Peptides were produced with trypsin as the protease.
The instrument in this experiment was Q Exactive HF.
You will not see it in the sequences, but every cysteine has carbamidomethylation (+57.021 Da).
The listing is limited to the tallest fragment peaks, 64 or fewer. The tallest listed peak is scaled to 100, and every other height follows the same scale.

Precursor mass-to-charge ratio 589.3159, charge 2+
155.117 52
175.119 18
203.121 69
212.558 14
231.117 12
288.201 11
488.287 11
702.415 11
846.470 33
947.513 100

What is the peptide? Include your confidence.
VMTGSTIAELR
Chance of being right: 99%

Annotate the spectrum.
947.513 y9, 203.121 a2, 846.470 y8, 175.119 y1, 231.117 b2, 288.201 y2, 488.287 y4, 702.415 y6

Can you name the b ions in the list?
b2.